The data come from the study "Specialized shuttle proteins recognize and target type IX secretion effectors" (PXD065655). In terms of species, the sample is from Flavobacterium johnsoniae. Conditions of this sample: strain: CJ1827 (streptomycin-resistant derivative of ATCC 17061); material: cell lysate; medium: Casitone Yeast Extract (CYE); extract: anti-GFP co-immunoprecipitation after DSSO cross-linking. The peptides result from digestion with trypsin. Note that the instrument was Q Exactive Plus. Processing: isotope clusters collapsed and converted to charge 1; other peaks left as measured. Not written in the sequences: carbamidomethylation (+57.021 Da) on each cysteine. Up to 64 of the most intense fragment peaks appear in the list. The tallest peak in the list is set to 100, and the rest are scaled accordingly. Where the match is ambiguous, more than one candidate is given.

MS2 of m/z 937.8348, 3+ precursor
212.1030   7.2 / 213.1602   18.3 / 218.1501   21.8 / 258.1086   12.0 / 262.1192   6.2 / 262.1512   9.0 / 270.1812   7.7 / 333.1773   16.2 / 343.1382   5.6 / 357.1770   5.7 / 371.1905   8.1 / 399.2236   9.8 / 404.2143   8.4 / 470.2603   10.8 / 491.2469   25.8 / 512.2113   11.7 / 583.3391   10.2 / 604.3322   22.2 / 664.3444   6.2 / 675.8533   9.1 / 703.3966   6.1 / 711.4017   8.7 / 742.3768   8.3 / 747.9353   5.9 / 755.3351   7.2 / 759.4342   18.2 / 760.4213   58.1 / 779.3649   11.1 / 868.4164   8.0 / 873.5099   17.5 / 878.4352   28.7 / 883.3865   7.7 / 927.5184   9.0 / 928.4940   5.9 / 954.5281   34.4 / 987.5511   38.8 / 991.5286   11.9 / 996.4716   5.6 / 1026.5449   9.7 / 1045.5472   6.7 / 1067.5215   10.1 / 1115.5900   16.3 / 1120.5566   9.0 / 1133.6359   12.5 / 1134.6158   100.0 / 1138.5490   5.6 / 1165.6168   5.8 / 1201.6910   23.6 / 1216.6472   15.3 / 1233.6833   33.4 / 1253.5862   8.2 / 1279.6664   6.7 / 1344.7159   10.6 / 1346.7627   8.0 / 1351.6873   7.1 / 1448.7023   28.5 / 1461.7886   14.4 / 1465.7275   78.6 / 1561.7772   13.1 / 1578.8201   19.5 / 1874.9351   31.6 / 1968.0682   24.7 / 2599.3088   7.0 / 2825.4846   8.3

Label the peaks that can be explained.
mz,ion
212.1030,int. PN
213.1602,b2
218.1501,y2
258.1086,int. GEA
262.1192,int. FN
270.1812,b3
333.1773,y3
357.1770,int. VGEA
371.1905,int. GEAL
399.2236,b4
404.2143,y4
470.2603,b5
491.2469,y5
512.2113,int. PNNAD
583.3391,b6
604.3322,y6
675.8533,b13^2
703.3966,y7
711.4017,b7
760.4213,y8
873.5099,y9
954.5281,b9
987.5511,y10
1026.5449,b19^2
1134.6158,y11
1165.6168,b11
1216.6472,y12-17
1233.6833,y12
1279.6664,b12
1346.7627,y13
1448.7023,b14-17
1461.7886,y14
1465.7275,b14
1561.7772,b15-17
1578.8201,b15
2599.3088,y25

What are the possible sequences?
LVGEALQKDPNNADLVFNLGVLSAN[Deamidated]AK
Reliability: confident

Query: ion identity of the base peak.
m/z 1134.6158, ion y11, the last 11 residues (FNLGVLSANAK), charge 1+.

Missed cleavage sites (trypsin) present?
Missed after K8; count 1.

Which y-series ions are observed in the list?
y2, y3, y4, y5, y6, y7, y8, y9, y10, y11, y12, y13, y14 and y25.